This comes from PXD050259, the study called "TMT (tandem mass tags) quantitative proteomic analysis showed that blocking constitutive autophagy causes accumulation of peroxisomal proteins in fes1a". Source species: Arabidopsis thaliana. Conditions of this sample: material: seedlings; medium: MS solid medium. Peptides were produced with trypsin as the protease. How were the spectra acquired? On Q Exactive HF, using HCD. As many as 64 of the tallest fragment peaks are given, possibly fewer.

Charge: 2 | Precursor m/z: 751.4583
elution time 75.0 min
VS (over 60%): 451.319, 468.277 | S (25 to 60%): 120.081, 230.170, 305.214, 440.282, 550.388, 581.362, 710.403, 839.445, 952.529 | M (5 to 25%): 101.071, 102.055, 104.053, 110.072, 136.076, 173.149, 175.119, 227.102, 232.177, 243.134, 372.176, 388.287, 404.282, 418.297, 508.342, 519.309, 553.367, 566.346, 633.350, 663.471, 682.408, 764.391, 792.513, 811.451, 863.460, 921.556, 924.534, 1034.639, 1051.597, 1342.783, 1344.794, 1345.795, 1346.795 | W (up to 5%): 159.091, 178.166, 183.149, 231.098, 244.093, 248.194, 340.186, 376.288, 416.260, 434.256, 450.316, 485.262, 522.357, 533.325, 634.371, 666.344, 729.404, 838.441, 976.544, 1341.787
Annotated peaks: 451.319 y1, 550.388 y2, 663.471 y3, 792.513 y4, 921.556 y5, 1034.639 y6, 468.277 b1, 581.362 b2, 710.403 b3, 839.445 b4, 952.529 b5, 1051.597 b6, 440.282 a1, 553.367 a2, 682.408 a3, 811.451 a4, 924.534 a5, 243.134 int LE, 372.176 int LEE, 485.262 int LEEL, 102.055 immonium E, 136.076 immonium Y, 305.214 whole tag
Likeliest peptide: (+304.21)-YLEELVK(+304.21)
Assignment confidence: probable
Next best: (+304.21)-YIEELVK(+304.21) [unlikely]
Modified residues: a TMTpro tag on the N-terminus and a TMTpro tag on K7
Chemical formula: C58[13C]14H118N10[15N]4O19
Theoretical neutral mass: 1500.9049 Da
Precursor error: -1.9 ppm
Neutral mass: 1500.902 Da
Residues whose order the peaks leave open: none